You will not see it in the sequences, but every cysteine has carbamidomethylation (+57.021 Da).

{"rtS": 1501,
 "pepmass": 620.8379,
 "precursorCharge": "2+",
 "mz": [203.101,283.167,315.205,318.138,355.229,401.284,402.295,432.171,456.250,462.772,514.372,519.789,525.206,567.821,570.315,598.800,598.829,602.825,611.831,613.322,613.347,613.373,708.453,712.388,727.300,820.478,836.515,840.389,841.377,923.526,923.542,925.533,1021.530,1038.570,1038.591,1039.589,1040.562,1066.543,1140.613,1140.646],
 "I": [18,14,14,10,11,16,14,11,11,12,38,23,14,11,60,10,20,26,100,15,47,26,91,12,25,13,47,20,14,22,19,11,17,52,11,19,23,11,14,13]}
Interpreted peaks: 203.101 [b2], 401.284 [y3], 432.171 [int(TDSQ)], 514.372 [y4], 519.789 [y9(2+)], 570.315 [y10(2+)], 611.831 [p-H2O(2+)], 708.453 [y6], 727.300 [b7], 836.515 [y7], 840.389 [b8], 923.542 [y8], 1021.530 [y9-NH3], 1038.570 [y9], 1066.543 [b10]
Peptide call: TTDSQGHILIR
Assignment confidence: almost certain
Modified residues: none; Monoisotopic mass: 1239.6571 Da; Precursor mass error: +3.3 ppm; Share of listed intensity explained: 57%; Backbone bonds with an ion: 8 of 10; Source protein: Carboxypeptidase regulatory-like domain-containing protein (NEF87_003374, A0ABY6HX02); Taxon: Candidatus Lokiarchaeum; Measured neutral mass: 1239.661 Da; Residues whose order the peaks leave open: G6-H7

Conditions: The sample material stems from Candidatus Lokiarchaeum ossiferum. Mild formaldehyde crosslinking, detergent lysis, anti-Lokiactin or IgG magnetic-bead IP; on-bead LysC/trypsin digestion, C18 StageTips; nanoLC (Aurora C18, 60 min gradient) on timsTOF HT in DDA-PASEF mode; FragPipe label-free quantification. Sample conditions: material: formaldehyde-crosslinked cell lysate; treatment: anti-Lokiactin antibody pull-down; extract: immunoprecipitation, on-bead digest. The digest was prepared with trypsin. The instrument used was timsTOF HT.